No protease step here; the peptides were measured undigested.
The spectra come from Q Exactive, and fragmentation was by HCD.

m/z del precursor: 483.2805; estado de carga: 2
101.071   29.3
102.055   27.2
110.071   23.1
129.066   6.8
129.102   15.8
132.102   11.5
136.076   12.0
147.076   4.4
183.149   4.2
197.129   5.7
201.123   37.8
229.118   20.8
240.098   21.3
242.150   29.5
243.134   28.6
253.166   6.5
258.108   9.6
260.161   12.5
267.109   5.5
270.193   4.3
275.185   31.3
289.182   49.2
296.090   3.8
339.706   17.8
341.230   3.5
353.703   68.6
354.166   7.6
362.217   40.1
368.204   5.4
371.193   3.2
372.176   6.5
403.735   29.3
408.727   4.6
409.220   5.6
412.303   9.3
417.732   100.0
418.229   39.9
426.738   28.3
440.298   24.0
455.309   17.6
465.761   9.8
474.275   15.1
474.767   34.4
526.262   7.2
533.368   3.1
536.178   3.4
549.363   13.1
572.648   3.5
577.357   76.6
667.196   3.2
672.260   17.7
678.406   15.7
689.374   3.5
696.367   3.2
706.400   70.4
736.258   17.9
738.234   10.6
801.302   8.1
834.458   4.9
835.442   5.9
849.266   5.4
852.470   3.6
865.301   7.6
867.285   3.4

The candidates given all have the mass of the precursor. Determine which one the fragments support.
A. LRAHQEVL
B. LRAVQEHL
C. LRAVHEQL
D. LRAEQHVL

Option C.

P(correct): 99%
Matched peaks:
m/z 101.071: imm(Q)
m/z 102.055: imm(E)
m/z 110.071: imm(H)
m/z 132.102: y1
m/z 240.098: EQ-H2O internal
m/z 242.150: y2-H2O
m/z 243.134: y2-NH3
m/z 253.166: b2-NH3
m/z 258.108: EQ internal
m/z 260.161: y2
m/z 267.109: HE internal
m/z 270.193: b2
m/z 289.182: b5++
m/z 341.230: b3
m/z 353.703: b6++
m/z 371.193: y3-H2O
m/z 372.176: y3-NH3
m/z 408.727: b7-H2O++
m/z 409.220: b7-NH3++
m/z 412.303: a4
m/z 417.732: b7++
m/z 418.229: y7-NH3++
m/z 426.738: y7++
m/z 440.298: b4
m/z 474.275: prec-H2O++
m/z 474.767: prec-NH3++
m/z 526.262: y4
m/z 549.363: a5
m/z 577.357: b5
m/z 678.406: a6
m/z 689.374: b6-NH3
m/z 696.367: y6
m/z 706.400: b6
m/z 834.458: b7
m/z 835.442: y7-NH3
m/z 852.470: y7